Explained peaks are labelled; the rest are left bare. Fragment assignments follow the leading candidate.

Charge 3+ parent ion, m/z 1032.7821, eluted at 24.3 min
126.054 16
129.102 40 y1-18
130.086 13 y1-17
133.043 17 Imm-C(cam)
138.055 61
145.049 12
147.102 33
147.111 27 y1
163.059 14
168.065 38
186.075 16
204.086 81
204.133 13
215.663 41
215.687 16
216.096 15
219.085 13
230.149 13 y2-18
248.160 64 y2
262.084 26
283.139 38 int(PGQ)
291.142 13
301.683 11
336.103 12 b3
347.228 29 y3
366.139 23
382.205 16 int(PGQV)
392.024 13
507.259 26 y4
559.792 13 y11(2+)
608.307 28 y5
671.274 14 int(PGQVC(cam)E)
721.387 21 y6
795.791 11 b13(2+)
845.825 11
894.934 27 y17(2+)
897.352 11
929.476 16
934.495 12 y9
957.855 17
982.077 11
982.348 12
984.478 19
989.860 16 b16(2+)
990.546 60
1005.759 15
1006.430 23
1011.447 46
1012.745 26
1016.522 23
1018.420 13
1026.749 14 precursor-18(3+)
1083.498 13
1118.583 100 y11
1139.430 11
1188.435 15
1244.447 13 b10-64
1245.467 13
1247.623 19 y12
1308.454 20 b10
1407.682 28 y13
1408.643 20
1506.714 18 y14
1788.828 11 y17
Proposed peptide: GMM(ox)C(cam)QD(cam)HSC(cam)KPGQVC(cam)EPSGGVLTC(cam)VTK
Conf.: outside chance
Runners-up: GM(ox)MC(cam)QDH(cam)SC(cam)KPGQVC(cam)EPSGGVLTC(cam)VTK, outside chance; GM(ox)MC(cam)QD(cam)HSC(cam)KPGQVC(cam)EPSGGVLTC(cam)VTK, outside chance
Measured neutral mass: 3095.324 Da

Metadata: Organism of origin: Mus musculus. Conditions of this sample: material: prostate tissue small extracellular vesicles; extract: ultracentrifugation with iodixanol density cushion. Digestion enzyme: trypsin. Recorded with HCD fragmentation (instrument: Q Exactive HF).